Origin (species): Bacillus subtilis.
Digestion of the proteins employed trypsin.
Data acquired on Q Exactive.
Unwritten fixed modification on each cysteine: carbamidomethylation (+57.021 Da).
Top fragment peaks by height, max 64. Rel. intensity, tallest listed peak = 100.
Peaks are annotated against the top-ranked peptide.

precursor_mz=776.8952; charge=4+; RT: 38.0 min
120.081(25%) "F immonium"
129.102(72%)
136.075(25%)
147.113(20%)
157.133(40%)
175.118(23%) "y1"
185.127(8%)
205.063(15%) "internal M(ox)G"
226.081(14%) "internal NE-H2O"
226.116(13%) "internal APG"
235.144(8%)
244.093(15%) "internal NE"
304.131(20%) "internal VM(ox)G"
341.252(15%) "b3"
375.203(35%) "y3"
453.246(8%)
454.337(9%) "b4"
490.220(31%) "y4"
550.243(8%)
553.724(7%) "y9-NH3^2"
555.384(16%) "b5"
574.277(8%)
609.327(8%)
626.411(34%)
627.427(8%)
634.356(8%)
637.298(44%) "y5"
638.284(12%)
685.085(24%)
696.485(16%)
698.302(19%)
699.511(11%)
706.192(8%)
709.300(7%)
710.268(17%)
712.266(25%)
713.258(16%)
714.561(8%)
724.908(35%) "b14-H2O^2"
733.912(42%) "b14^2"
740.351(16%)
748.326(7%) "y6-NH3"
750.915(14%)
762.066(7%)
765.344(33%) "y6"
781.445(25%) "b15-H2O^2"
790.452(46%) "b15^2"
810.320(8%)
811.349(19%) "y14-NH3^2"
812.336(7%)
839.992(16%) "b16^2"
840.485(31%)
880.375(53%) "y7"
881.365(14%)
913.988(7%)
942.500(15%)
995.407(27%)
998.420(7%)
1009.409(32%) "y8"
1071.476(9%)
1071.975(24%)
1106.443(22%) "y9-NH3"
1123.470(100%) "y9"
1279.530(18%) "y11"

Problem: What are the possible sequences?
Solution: KVILTAPGKNEDVTIVM(ox)GVNEDQFDAER, probability 0.99